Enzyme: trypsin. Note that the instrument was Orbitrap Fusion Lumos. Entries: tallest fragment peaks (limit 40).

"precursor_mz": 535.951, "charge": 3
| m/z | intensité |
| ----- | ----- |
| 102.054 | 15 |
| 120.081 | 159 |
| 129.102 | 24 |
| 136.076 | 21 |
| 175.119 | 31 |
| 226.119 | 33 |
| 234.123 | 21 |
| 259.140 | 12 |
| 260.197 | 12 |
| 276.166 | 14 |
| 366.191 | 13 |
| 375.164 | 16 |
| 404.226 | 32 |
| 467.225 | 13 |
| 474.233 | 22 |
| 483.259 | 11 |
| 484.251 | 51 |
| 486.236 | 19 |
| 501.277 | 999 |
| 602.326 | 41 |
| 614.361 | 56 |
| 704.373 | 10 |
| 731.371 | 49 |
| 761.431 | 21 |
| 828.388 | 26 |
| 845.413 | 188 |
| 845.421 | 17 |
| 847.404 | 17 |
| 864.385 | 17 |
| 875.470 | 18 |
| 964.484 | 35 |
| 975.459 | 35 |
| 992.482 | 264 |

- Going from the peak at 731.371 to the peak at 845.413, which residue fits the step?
  That is a gap of 114.042, so it matches asparagine (N) (residue mass 114.043).

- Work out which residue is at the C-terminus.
  Arginine, written R.

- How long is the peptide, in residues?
  13 residues long.

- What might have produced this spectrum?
  1. KPYNVENFIPQTR - secure

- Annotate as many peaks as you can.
  102.05 → immonium E
120.08 → immonium F
136.08 → immonium Y
175.12 → y1
226.12 → internal PQ
259.14 → y2-NH3
276.17 → y2
366.19 → b6 2+
375.16 → internal PYN
404.23 → y3
474.23 → internal PYNV
484.25 → y4-NH3
486.24 → b4-NH3
501.28 → y4
602.33 → b5
614.36 → y5
731.37 → b6
761.43 → y6
828.39 → b7-NH3
845.41 → b7
875.47 → y7
964.48 → a8
975.46 → b8-NH3
992.48 → b8

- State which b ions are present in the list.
  b5, b6, b7 and b8.

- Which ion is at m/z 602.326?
  m/z 602.326, ion b5, the first 5 residues (KPYNV), charge 1+.

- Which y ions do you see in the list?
  y1, y2, y3, y4, y5, y6 and y7.

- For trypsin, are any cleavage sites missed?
  Missed sites: 0.